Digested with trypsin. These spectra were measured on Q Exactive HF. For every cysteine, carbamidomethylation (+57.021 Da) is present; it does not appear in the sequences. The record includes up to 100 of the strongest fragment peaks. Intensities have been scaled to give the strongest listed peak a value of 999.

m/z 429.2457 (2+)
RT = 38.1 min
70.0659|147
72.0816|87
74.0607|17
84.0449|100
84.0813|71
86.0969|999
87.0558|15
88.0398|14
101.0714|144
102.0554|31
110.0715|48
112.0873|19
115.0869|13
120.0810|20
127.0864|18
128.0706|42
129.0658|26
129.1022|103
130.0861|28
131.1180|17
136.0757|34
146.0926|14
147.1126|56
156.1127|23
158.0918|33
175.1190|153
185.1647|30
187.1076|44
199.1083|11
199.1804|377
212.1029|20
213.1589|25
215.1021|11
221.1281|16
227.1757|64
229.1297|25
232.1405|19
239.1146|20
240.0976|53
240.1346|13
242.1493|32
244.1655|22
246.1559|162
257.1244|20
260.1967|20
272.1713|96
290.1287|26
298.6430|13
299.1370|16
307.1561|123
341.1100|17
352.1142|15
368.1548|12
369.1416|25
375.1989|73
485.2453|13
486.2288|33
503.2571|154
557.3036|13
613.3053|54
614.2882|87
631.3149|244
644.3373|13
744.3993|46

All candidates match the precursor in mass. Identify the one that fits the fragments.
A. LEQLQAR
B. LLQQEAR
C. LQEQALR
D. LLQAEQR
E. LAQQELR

LLQQEAR, candidate B.

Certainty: confident, 99%
Peak labels:
84.0449 E-H2O immonium
86.0969 L/I immonium
101.0714 Q immonium
102.0554 E immonium
112.0873 R-NH3 immonium
158.0918 y1-NH3
175.1190 y1
199.1804 a2
227.1757 b2
229.1297 y2-NH3
242.1493 LQ internal
246.1559 y2
257.1244 QQ internal
307.1561 y5-H2O++
375.1989 y3
485.2453 y4-H2O
486.2288 y4-NH3
503.2571 y4
613.3053 y5-H2O
614.2882 y5-NH3
631.3149 y5
744.3993 y6